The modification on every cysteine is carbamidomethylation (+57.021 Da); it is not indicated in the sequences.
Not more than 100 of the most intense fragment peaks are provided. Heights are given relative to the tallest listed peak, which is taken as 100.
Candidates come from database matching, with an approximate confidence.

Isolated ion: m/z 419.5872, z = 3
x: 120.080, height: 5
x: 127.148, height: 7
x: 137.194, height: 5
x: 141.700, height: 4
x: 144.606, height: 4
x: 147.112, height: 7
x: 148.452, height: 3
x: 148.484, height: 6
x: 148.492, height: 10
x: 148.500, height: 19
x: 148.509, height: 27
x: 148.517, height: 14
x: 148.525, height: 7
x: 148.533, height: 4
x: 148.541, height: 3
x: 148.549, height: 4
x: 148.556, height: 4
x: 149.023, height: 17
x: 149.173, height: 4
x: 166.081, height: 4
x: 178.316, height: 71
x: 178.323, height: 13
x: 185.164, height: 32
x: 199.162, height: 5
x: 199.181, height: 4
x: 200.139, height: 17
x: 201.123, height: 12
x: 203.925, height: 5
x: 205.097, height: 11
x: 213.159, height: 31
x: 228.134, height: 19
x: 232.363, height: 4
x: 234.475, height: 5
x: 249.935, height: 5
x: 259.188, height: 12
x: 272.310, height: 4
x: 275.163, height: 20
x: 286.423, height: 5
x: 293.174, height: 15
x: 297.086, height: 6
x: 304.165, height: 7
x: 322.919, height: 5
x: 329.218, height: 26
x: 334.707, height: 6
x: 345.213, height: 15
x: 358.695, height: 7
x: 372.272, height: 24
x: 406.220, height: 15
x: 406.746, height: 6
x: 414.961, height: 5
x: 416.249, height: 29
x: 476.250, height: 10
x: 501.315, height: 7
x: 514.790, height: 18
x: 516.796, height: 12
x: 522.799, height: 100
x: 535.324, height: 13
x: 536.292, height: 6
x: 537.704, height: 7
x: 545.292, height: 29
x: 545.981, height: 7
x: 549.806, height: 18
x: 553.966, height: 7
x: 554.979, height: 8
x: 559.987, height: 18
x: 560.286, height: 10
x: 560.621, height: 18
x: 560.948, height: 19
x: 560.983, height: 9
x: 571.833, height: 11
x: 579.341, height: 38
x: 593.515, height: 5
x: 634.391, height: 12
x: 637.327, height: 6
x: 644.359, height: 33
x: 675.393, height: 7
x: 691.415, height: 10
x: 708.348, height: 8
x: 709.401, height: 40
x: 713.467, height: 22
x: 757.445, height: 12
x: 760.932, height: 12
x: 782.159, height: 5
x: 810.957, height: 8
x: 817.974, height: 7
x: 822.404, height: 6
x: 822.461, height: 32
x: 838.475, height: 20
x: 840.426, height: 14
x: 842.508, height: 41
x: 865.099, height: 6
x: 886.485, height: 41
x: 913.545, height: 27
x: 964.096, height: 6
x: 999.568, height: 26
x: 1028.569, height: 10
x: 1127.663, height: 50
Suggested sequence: VLDAEVLELKK
Reliability: secure
Could also be: none close
PTMs: none
Elemental formula: C57H101N13O18
Monoisotopic mass: 1255.7388 Da
Explained intensity: 42%
Backbone bonds with an ion: 10 of 10
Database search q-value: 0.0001
Precursor neutral mass: 1255.740 Da
Fragment assignments:
522.799,y9++
1127.663,c10+
842.508,z7+
886.485,c8+
579.341,y10++
644.359,c6+
185.164,a2+
213.159,b2+
416.249,c4+
545.292,c5+
913.545,z8+
999.568,c9+
372.272,z3+
713.467,z6+
514.790,z9++
345.213,c3+
757.445,c7+
259.188,z2+
1028.569,z9+
147.112,y1+
501.315,z4+

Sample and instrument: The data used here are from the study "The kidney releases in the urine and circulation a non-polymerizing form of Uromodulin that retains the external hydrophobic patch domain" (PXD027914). Experimental condition: organism: Homo sapiens; method: Orbitrap Fusion Lumos, trypsin digest, EThcD. Digestion enzyme: trypsin. Fragmented by EThcD.